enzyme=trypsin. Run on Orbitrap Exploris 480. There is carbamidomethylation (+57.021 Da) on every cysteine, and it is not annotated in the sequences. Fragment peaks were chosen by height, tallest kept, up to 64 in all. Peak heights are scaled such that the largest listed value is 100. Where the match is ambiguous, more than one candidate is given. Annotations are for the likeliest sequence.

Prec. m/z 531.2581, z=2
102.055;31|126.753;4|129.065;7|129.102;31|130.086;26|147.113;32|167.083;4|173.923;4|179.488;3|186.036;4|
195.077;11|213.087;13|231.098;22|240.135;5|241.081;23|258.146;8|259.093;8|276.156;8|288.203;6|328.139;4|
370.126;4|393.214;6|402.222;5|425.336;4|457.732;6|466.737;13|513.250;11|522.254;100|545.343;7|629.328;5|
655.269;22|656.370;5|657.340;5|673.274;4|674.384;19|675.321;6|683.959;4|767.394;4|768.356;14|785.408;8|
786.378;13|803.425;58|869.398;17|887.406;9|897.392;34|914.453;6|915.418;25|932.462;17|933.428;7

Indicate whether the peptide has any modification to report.
No modification to report.

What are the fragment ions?
y1 +K (147.113), y2 +E (276.156), y4 +RL (545.343), y5 +E (674.384), y6 +E (803.425), y6++ (402.222), y7 +E (932.462), y7++ (466.737), b2 +EE (259.093), b5 +EER (673.274), b6 +L (786.378), b7 +E (915.418), y1-H2O (129.102), y1-NH3 (130.086), y2-H2O (258.146), y5-H2O (656.370), y6-H2O (785.408), y6-H2O++ (393.214), y7-H2O (914.453), y7-H2O++ (457.732), b2-H2O (241.081), b3-H2O (370.126), b5-H2O (655.269), b5-H2O++ (328.139), b6-H2O (768.356), b7-H2O (897.392), a1 (102.055), a2 (231.098), a7 (887.406), precursor-H2O++ (522.254)

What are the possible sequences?
EEEERLEK, probability 0.99

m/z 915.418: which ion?
The peak at m/z 915.418 comes from b7, that is, the first 7 residues (EEEERLE), charge 1+.

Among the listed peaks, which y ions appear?
y1, y2, y4, y5, y6 and y7.

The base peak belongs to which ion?
The ion at m/z 522.254 is precursor-H2O++, corresponding to the whole peptide after loss of water.

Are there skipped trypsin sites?
missed=1; after R5.